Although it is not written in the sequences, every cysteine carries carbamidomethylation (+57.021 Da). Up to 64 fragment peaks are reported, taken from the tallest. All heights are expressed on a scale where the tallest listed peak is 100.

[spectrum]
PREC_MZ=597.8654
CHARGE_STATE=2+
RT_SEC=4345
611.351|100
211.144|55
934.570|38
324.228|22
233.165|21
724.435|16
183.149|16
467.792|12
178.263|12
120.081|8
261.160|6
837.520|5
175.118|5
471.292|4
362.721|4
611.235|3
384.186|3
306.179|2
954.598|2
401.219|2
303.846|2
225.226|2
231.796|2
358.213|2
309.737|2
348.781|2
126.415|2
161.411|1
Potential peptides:
1. FIPLIPIPER [near certain]
Monoisotopic mass: 1193.7172 Da | Matched intensity: 92% | Bonds covered: 6 of 9 | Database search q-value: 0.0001 | Protein's organism: Mus musculus | Observed mass: 1193.716 Da | Order not shown by the fragments: F1-I2, P6-I7, P8-E9
Fragment assignments: 120.081 -> imm F | 175.118 -> y(1) | 183.149 -> int. IP-28 | 211.144 -> int. IP | 233.165 -> a(2) | 261.160 -> b(2) | 306.179 -> y(5)^2 | 324.228 -> int. IPL | 358.213 -> b(3) | 362.721 -> y(6)^2 | 384.186 -> y(3)-17 | 401.219 -> y(3) | 467.792 -> y(8)^2 | 471.292 -> b(4) | 611.351 -> y(5) | 724.435 -> y(6) | 837.520 -> y(7) | 934.570 -> y(8)

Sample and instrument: Derived from Mus musculus. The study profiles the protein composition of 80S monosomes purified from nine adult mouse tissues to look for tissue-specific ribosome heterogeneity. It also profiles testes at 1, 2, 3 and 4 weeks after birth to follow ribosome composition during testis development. Sample details: material: brain; time: adult; extract: 80S ribosome (monosome) proteins. Proteins were proteolysed with trypsin. Instrument: Orbitrap Fusion Lumos (fragmentation by HCD).